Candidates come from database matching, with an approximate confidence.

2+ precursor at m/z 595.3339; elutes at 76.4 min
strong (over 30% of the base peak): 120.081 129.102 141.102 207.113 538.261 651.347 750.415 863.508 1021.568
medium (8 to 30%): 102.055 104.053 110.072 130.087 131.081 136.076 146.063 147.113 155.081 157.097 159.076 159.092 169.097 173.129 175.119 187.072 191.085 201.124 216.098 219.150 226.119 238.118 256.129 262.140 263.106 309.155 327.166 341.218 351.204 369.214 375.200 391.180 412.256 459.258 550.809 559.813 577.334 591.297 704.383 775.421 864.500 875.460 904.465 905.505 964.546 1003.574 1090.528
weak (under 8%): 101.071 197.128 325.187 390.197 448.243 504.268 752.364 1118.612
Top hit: APGTIVLYAER
Reliability: 0.99
Alternatives: n/a
Modifications: none | Molecular formula: C54H88N14O16 | Theoretical neutral mass: 1188.6503 Da | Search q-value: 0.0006 | Neutral mass: 1188.653 Da | Residues the ladder does not order: A9-E10
Ions assigned: 175.119 (y1 +R), 375.200 (y3 +AE), 538.261 (y4 +Y), 651.347 (y5 +L), 750.415 (y6 +V), 964.546 (y8 +TI), 1021.568 (y9 +G), 1118.612 (y10 +P), 559.813 (y10 2+), 169.097 (b2 +AP), 226.119 (b3 +G), 327.166 (b4 +T), 550.809 (y10-H2O 2+), 309.155 (b4-H2O), 141.102 (a2), 131.081 (internal GT-CO), 155.081 (internal PG), 159.076 (internal GT), 238.118 (internal PGT-H2O), 256.129 (internal PGT), 369.214 (internal PGTI), 102.055 (Imm-E), 136.076 (Imm-Y)

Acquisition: Protease for the digest: trypsin. Fragmentation was done with HCD.